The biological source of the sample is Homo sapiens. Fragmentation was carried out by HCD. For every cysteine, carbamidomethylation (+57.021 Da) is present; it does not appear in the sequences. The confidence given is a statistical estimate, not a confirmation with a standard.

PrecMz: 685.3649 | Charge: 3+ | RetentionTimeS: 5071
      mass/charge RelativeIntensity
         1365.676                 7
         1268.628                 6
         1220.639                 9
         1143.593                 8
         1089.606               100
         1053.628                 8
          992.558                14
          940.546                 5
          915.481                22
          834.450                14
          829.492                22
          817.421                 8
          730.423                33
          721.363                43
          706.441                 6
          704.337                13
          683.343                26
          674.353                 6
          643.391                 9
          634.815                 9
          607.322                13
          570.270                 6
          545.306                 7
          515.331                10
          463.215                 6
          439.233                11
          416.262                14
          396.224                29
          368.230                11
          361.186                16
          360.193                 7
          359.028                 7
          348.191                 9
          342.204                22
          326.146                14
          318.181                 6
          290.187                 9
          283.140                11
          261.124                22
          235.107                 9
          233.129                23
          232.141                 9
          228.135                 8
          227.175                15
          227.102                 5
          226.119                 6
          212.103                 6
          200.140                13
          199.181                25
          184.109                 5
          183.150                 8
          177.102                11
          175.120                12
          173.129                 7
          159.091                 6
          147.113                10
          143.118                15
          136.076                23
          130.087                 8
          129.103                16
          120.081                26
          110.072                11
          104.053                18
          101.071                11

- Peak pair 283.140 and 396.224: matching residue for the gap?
  Gap 113.084: leucine or isoleucine (L/I), residue mass 113.084.

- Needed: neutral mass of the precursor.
  Multiplying (m/z − 1.00728) by 3 gives a neutral mass of 2053.073 Da.

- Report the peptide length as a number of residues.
  19 residues long.

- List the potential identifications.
  PQGIPNNLMPYVSQVAIGR (very strong, 99%)

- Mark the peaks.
  175.120 -> y(1); 232.141 -> y(2); 416.262 -> y(4); 515.331 -> y(5); 643.391 -> y(6); 730.423 -> y(7); 829.492 -> y(8); 992.558 -> y(9); 1089.606 -> y(10); 545.306 -> y(10)++; 1220.639 -> y(11); 226.119 -> b(2); 283.140 -> b(3); 396.224 -> b(4); 607.322 -> b(6); 721.363 -> b(7); 834.450 -> b(8); 704.337 -> b(7)-NH3; 817.421 -> b(8)-NH3; 368.230 -> a(4); 184.109 -> internal-PN-CO; 200.140 -> internal-NL-CO; 212.103 -> internal-PN; 228.135 -> internal-NL; 233.129 -> internal-PY-CO; 261.124 -> internal-PY; 326.146 -> internal-PNN; 360.193 -> internal-PYV; 439.233 -> internal-IPNN; 570.270 -> internal-PNNLM; 674.353 -> internal-PYVSQV; 101.071 -> Q immonium; 104.053 -> M immonium; 136.076 -> Y immonium
Probably mixed in: ILDLPELIDNSK/2 at m/z 685.38, with 147.113 -> y(1); 227.175 -> b(2); 342.204 -> b(3); 463.215 -> y(4); 915.481 -> y(8); 1143.593 -> y(10)